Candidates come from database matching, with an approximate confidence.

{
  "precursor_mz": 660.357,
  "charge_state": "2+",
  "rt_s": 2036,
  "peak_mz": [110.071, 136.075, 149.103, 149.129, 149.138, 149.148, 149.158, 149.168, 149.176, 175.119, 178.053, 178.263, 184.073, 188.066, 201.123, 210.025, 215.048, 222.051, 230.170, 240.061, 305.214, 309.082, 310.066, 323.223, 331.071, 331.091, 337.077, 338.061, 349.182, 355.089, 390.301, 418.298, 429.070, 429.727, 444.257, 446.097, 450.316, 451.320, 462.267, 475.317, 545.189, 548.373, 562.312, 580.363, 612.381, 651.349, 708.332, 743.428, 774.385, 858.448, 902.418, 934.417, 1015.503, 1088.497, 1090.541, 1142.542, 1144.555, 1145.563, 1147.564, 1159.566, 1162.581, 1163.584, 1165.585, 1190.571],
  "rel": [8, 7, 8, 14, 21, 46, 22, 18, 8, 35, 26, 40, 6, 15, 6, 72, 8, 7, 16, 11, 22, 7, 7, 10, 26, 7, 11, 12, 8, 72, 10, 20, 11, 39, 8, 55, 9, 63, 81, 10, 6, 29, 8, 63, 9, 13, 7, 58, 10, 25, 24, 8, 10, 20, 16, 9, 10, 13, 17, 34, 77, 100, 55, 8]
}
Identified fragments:
110.071	imm(H)
175.119	y1
305.214	tag ion
349.182	y3
390.301	a1
418.298	b1
429.727	b5^2
444.257	y4-18
462.267	y4
475.317	b2
612.381	b3
651.349	p-18^2
708.332	y6
743.428	b4
858.448	b5
902.418	y8
Assignment: (+304.21)-LGHMDLSSR (99%)
Modifications: a TMTpro tag on the N-terminus | Elemental formula: C49[13C]7H95N15[15N]2O17S | Theoretical neutral mass: 1318.6988 Da | Intensity explained: 25% | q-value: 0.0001 | Taxon: Mus musculus | Order not fixed by the main ion series: none

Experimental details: Biological source: Mus musculus. Enzyme used for proteolysis: trypsin. Acquisition details: instrument Orbitrap Fusion Lumos, fragmentation HCD.